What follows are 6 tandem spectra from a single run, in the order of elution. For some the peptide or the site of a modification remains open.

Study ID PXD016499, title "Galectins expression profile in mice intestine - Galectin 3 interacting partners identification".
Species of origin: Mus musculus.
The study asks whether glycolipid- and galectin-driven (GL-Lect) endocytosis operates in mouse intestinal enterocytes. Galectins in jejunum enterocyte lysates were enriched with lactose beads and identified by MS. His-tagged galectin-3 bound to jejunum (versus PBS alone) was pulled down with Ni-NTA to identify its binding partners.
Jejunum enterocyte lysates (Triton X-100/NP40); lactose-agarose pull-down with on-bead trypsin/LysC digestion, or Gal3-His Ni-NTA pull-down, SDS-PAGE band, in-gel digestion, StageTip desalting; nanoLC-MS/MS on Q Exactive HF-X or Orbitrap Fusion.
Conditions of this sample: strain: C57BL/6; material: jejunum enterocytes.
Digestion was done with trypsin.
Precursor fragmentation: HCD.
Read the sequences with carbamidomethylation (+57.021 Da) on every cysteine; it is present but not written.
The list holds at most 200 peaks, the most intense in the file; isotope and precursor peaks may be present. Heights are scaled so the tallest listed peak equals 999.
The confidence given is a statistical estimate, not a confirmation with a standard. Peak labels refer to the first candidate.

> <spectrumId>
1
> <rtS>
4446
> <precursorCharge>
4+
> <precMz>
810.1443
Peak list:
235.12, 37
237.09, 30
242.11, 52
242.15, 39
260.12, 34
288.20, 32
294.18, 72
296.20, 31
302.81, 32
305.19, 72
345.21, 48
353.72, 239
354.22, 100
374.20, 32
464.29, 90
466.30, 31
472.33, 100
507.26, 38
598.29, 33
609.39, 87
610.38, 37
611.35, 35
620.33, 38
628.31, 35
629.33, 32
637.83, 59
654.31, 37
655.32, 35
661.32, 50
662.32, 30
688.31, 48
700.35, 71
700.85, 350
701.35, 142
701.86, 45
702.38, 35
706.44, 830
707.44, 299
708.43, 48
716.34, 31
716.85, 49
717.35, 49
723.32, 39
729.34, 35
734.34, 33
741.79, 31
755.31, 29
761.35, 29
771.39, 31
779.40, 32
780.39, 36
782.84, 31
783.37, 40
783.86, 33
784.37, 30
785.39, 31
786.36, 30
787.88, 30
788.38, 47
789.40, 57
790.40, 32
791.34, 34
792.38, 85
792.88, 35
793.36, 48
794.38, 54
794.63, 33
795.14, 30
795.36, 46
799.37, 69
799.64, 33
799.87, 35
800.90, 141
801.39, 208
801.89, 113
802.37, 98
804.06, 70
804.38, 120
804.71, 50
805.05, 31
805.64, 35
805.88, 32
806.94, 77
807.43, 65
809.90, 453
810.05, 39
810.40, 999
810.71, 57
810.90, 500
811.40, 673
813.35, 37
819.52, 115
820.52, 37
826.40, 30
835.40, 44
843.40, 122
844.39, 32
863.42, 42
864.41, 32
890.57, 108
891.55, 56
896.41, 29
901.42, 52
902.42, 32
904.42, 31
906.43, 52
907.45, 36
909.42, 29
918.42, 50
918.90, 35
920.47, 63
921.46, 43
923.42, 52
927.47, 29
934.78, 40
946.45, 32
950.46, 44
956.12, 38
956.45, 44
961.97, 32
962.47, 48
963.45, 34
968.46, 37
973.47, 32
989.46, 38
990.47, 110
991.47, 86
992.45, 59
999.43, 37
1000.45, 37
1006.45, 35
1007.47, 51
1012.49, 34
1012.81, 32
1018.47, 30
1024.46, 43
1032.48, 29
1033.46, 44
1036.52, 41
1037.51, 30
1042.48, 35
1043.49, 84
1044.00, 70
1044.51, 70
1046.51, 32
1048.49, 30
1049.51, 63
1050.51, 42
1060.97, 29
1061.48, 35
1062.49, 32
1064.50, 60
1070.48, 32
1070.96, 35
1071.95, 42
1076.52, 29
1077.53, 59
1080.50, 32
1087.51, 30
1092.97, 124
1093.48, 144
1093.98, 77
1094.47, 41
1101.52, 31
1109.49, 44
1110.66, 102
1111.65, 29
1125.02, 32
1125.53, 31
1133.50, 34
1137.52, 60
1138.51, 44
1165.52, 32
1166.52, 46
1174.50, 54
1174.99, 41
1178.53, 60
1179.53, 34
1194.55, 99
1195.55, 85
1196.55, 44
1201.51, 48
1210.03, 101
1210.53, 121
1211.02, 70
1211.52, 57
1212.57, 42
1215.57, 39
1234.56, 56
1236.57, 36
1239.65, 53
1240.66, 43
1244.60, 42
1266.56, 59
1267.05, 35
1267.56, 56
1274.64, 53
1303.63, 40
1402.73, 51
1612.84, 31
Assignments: {"242.11": "b3-H2O", "260.12": "b3", "288.20": "y2", "305.19": "y5++", "345.21": "y6-NH3++", "353.72": "y6++", "354.22": "y6++ iso1", "472.33": "y4", "609.39": "y5", "611.35": "y11-H2O++", "620.33": "y11++", "706.44": "y6", "707.44": "y6 iso1", "716.34": "b7-H2O", "734.34": "b7", "805.64": "precursor-H2O++++", "805.88": "precursor-NH3++++", "806.94": "y14++", "807.43": "y14++ iso1", "813.35": "b16++", "819.52": "y7", "820.52": "y7 iso1", "835.40": "y23+++", "890.57": "y8", "909.42": "b18-H2O++", "918.42": "b18++", "1012.49": "y28+++", "1092.97": "b21++", "1093.48": "b21++ iso1", "1093.98": "b21++ iso2", "1094.47": "b21++ iso3", "1110.66": "y10", "1165.52": "b22-H2O++", "1174.50": "b22++", "1174.99": "b22++ iso1", "1210.03": "b23++", "1210.53": "b23++ iso1", "1211.02": "b23++ iso2", "1211.52": "b23++ iso3", "1266.56": "b24++", "1402.73": "y12"}
Best hit: TTGIVM(ox)DSGDGVTHTVPIYEGYALPHAILR with a calcium ion in place of two protons (+37.947 Da) (unlocalised)
Probability: 0.30
Alternative assignments: TTGIVMDSGDGVTH(ox)TVPIYEGYALPHAILR, carrying a calcium ion in place of two protons (+37.947 Da) at an undetermined site, 0.05
Positional isomers that this scan does not fully resolve.

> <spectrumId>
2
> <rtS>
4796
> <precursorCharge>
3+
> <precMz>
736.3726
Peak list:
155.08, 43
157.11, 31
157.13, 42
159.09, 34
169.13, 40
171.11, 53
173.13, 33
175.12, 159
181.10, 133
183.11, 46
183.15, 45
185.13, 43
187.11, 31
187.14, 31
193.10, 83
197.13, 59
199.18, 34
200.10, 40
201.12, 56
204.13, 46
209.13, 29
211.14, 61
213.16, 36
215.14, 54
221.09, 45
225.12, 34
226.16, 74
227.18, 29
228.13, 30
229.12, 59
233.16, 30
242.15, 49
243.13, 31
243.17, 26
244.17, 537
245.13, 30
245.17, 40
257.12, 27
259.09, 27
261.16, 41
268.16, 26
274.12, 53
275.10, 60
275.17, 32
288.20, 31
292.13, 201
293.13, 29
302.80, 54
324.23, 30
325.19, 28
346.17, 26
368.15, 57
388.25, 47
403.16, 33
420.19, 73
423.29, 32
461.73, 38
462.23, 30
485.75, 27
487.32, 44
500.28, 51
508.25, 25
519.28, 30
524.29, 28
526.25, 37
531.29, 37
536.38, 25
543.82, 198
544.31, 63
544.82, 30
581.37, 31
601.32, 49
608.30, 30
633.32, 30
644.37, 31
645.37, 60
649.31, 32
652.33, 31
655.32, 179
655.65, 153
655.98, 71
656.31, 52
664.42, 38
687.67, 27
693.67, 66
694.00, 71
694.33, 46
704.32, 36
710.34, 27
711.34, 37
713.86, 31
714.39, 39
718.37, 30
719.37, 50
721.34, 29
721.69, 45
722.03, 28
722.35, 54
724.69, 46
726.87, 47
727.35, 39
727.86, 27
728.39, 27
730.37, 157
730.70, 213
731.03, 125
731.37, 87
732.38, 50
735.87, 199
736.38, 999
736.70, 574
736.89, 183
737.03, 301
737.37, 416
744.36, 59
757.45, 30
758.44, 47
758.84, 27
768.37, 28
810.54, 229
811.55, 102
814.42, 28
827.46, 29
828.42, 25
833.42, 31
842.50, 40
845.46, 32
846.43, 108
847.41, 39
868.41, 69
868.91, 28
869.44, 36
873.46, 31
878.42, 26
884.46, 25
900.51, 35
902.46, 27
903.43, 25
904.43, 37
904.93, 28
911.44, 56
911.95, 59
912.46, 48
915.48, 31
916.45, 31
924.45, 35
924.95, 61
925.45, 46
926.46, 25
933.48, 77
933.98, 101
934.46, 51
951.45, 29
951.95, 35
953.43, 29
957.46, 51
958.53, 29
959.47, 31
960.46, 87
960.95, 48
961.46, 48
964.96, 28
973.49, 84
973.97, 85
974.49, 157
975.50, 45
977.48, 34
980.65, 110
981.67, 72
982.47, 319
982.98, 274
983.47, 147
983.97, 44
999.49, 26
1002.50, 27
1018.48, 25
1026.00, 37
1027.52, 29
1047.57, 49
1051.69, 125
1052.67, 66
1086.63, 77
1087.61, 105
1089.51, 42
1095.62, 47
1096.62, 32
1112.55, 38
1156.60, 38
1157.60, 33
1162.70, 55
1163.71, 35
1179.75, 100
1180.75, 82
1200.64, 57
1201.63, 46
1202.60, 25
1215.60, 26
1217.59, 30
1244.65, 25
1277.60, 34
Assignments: -
Best hit: no confident match

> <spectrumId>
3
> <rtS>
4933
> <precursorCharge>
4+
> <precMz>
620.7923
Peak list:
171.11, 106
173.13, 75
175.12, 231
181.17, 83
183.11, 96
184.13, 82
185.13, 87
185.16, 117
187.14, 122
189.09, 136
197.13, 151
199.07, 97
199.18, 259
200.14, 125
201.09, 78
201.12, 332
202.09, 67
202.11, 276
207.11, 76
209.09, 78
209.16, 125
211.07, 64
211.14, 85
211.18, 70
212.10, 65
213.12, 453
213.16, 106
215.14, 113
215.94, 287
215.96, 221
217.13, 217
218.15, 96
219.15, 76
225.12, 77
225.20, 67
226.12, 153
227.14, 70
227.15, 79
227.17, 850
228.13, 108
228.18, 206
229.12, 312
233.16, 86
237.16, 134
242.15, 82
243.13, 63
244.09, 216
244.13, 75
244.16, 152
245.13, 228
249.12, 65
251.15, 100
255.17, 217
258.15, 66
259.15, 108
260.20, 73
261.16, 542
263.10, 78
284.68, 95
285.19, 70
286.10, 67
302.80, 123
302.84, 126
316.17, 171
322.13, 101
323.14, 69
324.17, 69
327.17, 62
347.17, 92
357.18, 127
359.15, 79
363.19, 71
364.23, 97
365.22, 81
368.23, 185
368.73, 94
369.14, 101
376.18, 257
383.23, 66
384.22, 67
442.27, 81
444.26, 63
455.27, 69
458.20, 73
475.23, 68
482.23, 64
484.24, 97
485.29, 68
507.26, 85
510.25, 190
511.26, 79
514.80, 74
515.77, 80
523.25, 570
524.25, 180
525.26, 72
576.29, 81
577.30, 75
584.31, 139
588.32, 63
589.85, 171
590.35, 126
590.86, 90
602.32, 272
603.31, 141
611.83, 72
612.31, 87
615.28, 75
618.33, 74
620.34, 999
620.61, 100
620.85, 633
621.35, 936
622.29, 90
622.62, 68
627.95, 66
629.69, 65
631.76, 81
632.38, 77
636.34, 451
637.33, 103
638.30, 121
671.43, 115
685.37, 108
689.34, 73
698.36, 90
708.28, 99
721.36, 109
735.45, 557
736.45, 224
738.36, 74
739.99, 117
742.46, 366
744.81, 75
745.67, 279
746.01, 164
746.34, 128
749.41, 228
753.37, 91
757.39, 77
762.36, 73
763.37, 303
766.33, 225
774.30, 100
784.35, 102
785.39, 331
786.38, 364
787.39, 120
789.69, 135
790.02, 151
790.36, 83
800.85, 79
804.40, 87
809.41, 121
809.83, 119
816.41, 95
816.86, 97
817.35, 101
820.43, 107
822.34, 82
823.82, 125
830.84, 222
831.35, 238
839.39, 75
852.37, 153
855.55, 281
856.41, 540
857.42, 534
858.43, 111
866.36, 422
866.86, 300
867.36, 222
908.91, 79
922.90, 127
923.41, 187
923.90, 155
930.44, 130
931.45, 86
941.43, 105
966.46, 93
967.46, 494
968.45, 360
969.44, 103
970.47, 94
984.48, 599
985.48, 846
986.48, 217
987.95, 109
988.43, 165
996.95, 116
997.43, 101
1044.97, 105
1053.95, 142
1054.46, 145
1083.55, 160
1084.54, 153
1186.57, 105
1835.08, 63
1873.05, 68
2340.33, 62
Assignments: {"201.12": "a2", "229.12": "b2", "244.13": "y2-NH3", "261.16": "y2", "357.18": "b3", "359.15": "y3-NH3", "376.18": "y3", "523.25": "y4", "524.25": "y4 iso1", "525.26": "y4 iso2", "618.33": "y5-H2O", "627.95": "y15+++", "636.34": "y5", "749.41": "y6", "766.33": "b12++", "789.69": "y19+++", "790.02": "y19+++ iso1", "822.34": "b13-NH3++", "830.84": "b13++", "866.36": "b14++", "866.86": "b14++ iso1", "867.36": "b14++ iso2", "922.90": "b15++", "923.41": "b15++ iso1", "923.90": "b15++ iso2", "941.43": "y15++", "996.95": "y16-H2O++", "997.43": "y16-NH3++", "1053.95": "y17-NH3++", "1054.46": "y17-NH3++ iso1"}
Best hit: IDQLECDHQLIQEALIFDNK with a calcium ion in place of two protons (+37.947 Da); the site is not settled
Probability: 0.90

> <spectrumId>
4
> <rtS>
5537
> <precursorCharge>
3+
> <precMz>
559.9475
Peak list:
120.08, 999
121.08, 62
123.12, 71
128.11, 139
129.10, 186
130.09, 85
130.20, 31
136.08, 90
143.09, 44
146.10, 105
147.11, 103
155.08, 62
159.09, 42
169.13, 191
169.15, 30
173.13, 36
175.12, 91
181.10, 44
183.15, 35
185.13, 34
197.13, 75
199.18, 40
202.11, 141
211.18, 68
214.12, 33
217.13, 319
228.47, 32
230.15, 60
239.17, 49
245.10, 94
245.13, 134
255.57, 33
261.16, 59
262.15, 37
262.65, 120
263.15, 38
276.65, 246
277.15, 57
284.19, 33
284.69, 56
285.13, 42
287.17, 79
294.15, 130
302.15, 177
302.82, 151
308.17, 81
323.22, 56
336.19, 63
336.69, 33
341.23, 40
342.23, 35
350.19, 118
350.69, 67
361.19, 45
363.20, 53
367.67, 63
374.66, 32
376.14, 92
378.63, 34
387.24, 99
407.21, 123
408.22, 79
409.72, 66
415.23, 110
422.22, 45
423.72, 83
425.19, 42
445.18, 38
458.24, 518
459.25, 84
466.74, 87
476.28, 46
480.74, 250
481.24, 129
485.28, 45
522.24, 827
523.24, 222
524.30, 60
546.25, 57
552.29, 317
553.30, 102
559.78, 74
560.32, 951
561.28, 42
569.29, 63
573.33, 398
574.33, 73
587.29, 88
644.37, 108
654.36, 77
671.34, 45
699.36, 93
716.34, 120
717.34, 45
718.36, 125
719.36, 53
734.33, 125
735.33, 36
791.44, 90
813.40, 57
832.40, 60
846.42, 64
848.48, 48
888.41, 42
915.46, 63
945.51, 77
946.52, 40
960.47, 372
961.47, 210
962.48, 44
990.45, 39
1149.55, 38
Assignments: {"120.08": "immonium F", "121.08": "immonium F iso1", "129.10": "y1-H2O", "130.09": "y1-NH3", "146.10": "a1", "147.11": "y1", "169.13": "int PV-CO", "197.13": "int PV", "217.13": "a2", "230.15": "y2-CH4SO", "245.13": "b2", "276.65": "b5++", "277.15": "b5++ iso1", "285.13": "int HF", "294.15": "y2", "302.15": "b3", "308.17": "int GLH", "350.19": "b6++", "350.69": "b6++ iso1", "361.19": "y3-CH4SO", "376.14": "int PMM(ox)", "387.24": "a4", "415.23": "b4", "423.72": "b7++", "425.19": "y3", "458.24": "y4-CH4SO", "459.25": "y4-CH4SO iso1", "480.74": "b8++", "481.24": "b8++ iso1", "522.24": "y4", "523.24": "y4 iso1", "546.25": "int HFFN", "552.29": "b5", "553.30": "b5 iso1", "654.36": "y6-CH4SO", "699.36": "b6", "718.36": "y6", "719.36": "y6 iso1", "832.40": "y7", "846.42": "b7", "960.47": "b8", "961.47": "b8 iso1", "962.48": "b8 iso2"}
Best hit: (+26)-FAGLHFFNPVPMM(ox)K
Probability: 0.80

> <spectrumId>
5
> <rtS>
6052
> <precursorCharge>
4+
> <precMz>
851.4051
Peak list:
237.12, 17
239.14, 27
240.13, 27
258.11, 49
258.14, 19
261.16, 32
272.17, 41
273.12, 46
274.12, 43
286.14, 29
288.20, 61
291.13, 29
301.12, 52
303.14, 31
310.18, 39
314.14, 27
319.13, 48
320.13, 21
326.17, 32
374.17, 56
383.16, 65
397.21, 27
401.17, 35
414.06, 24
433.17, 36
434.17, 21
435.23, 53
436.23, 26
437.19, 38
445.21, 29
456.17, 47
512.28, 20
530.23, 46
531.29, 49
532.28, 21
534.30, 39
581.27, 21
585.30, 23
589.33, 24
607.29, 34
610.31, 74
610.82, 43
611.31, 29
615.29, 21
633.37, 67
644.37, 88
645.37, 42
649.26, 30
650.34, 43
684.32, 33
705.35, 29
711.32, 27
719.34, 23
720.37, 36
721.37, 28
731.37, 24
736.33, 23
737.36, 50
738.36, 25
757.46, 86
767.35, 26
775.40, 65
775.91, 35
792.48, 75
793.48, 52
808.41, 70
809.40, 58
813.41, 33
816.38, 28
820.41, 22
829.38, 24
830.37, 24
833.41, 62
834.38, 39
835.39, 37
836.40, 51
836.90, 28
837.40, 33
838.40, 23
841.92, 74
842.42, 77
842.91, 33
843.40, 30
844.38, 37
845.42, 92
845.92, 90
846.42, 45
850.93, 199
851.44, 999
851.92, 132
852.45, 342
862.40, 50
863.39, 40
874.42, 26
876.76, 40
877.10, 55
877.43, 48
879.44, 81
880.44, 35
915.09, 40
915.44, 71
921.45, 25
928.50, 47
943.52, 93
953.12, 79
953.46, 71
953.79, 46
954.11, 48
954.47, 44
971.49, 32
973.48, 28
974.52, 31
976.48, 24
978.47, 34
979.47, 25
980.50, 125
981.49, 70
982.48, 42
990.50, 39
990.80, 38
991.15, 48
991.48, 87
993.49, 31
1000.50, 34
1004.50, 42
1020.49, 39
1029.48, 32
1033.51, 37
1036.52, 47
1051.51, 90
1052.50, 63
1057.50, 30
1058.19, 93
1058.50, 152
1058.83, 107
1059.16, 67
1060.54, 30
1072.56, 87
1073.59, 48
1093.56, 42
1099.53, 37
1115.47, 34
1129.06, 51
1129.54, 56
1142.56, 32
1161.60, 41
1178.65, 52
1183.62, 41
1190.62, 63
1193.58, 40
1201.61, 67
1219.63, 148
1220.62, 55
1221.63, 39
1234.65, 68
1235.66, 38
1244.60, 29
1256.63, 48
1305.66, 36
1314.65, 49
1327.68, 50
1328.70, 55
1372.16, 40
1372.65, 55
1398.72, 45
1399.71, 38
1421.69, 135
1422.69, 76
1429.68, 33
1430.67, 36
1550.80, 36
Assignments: {"288.20": "y2", "433.17": "b4", "434.17": "b4 iso1", "531.29": "y4", "644.37": "y5", "645.37": "y5 iso1", "757.46": "y6", "775.40": "y12++", "775.91": "y12++ iso1", "876.76": "y21+++", "877.10": "y21+++ iso1", "877.43": "y21+++ iso2", "915.09": "y22+++", "943.52": "y7", "953.12": "y23+++", "953.46": "y23+++ iso1", "953.79": "y23+++ iso2", "954.11": "y23+++ iso3", "990.80": "y24+++", "1051.51": "y17-H2O++", "1060.54": "y17++", "1072.56": "y8", "1129.06": "y18++", "1183.62": "y9-H2O", "1201.61": "y9", "1305.66": "y21-H2O++", "1314.65": "y21++", "1372.16": "y22++", "1372.65": "y22++ iso1", "1421.69": "y11", "1422.69": "y11 iso1"}
Best hit: MVSDINN(deam)GWQHLEQAEKGYEEWLLNEIR
Probability: 0.90
Alternative assignments: MVSDIN(deam)NGWQHLEQAEKGYEEWLLNEIR, 0.05
Positional isomers that this scan does not fully resolve.
Precursor mass error: -2.2 ppm; Stretches of unproven order: M1-D4, G8-Q10, L12-E16, G18-Y19, N25-E26, I27-R28

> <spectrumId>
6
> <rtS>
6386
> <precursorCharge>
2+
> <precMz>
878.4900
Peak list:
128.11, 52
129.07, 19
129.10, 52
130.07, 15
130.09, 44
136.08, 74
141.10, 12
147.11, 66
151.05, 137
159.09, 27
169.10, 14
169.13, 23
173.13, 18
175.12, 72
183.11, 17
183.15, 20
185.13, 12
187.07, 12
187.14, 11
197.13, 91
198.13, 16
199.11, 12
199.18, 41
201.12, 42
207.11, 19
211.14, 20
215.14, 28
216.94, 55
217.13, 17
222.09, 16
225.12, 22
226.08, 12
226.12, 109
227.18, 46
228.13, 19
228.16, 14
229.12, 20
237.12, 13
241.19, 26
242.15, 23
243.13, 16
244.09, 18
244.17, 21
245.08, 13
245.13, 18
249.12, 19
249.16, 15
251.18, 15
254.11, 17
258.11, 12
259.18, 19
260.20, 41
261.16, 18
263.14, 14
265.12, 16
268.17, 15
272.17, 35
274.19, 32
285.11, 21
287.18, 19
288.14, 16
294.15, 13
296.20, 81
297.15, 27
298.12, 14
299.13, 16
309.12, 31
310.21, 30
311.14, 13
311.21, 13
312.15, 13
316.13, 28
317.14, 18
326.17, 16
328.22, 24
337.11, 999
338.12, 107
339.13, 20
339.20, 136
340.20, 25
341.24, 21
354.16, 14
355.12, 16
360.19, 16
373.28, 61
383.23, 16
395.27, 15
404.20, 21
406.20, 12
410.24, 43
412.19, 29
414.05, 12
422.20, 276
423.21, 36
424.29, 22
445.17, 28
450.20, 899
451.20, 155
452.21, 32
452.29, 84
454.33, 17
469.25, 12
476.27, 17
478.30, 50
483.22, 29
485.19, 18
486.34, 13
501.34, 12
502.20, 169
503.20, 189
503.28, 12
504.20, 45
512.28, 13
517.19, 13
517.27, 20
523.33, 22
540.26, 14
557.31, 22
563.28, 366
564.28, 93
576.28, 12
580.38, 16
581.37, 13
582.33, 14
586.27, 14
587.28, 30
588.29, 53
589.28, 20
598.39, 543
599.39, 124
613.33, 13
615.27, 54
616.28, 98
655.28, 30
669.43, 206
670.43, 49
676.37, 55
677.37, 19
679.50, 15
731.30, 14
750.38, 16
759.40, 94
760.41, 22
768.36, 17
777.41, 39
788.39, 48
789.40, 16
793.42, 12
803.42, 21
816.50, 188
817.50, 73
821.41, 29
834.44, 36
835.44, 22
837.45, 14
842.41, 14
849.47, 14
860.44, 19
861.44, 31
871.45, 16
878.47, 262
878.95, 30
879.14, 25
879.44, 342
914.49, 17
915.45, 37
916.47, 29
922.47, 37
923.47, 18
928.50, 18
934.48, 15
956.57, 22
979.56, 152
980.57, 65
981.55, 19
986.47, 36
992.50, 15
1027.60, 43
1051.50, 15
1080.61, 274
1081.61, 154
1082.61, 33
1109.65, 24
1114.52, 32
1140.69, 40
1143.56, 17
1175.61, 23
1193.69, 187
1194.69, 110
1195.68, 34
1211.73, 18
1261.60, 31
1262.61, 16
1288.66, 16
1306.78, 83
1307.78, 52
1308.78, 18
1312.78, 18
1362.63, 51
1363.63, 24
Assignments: {"129.07": "b2", "129.10": "y1-H2O", "130.09": "y1-NH3", "136.08": "immonium Y", "141.10": "int AP-CO", "147.11": "y1", "169.10": "int AP", "187.14": "int IT-CO", "197.13": "int IT-H2O", "199.18": "int II-CO", "215.14": "int IT", "226.12": "int PQ", "227.18": "int II", "237.12": "int TY-CO", "242.15": "int QL", "260.20": "y2", "265.12": "int TY", "297.15": "int APQ", "309.12": "a4", "310.21": "int IIT-H2O", "311.14": "int YF", "328.22": "int IIT", "337.11": "b4", "338.12": "b4 iso1", "339.20": "int PQL", "340.20": "int PQL iso1", "373.28": "y3", "410.24": "int APQL", "412.19": "int TYF", "422.20": "a5", "423.21": "a5 iso1", "450.20": "b5", "451.20": "b5 iso1", "452.29": "int PQLL", "483.22": "int TYFA", "501.34": "y4", "563.28": "b6", "564.28": "b6 iso1", "581.37": "y5-NH3", "598.39": "y5", "599.39": "y5 iso1", "669.43": "y6", "670.43": "y6 iso1", "676.37": "b7", "759.40": "b8-H2O", "760.41": "b8-H2O iso1", "777.41": "b8", "816.50": "y7", "817.50": "y7 iso1", "922.47": "b9-H2O", "923.47": "b9-H2O iso1", "979.56": "y8", "980.57": "y8 iso1", "1080.61": "y9", "1081.61": "y9 iso1", "1193.69": "y10", "1194.69": "y10 iso1", "1306.78": "y11", "1307.78": "y11 iso1", "1308.78": "y11 iso2"}
Best hit: AGADIIITYFAPQLLK + a sodium ion in place of a proton (+21.982 Da) (site open)
Probability: 0.90